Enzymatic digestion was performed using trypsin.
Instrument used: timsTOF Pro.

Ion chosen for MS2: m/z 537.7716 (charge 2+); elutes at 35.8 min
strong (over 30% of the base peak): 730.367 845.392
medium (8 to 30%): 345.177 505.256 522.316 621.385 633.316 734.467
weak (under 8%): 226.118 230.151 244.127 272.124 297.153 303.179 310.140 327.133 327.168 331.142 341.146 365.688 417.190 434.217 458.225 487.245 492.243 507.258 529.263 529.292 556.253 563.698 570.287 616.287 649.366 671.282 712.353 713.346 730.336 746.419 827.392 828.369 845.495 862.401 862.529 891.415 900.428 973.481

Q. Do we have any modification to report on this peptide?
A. No, there is none to report.

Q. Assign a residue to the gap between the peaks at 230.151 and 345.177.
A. The difference is 115.026, which corresponds to aspartate (D), residue mass 115.027.

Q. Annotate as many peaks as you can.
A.
ion	m/z
y(2) +QR	303.179
y(3) +M	434.217
y(4) +A	505.256
y(5) +Q	633.316
y(6) +P	730.367
y(6)^2+	365.688
y(7) +D	845.392
y(8) +K	973.481
y(8)^2+	487.245
b(2) +TK	230.151
b(3) +D	345.177
b(5) +PQ	570.287
b(8) +AMQ	900.428
y(3)-NH3	417.190
y(5)-NH3	616.287
y(6)-NH3	713.346
y(7)-H2O	827.392
y(7)-NH3	828.369
b(3)-H2O	327.168
prec-NH3^2+	529.263
int PQ	226.118
int KD	244.127
int PQA	297.153
int QAM	331.142
int DPQ	341.146
int PQAMQ	556.253

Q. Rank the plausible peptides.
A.
1) TKDPQAMQR 0.99

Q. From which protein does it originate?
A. Uncharacterized protein (EDS130_LOCUS23214, A0A814TK12, Adineta ricciae), residues 327 to 335; it is shared, with other genes numbering 12.

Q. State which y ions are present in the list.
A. y2, y3, y4, y5, y6, y7 and y8.

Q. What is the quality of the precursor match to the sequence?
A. Calc. m/z 537.7717, error -0.1 ppm.

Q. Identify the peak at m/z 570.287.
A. Ion: b(5). m/z: 570.287. Corresponds to the first 5 residues (TKDPQ), charge 1+.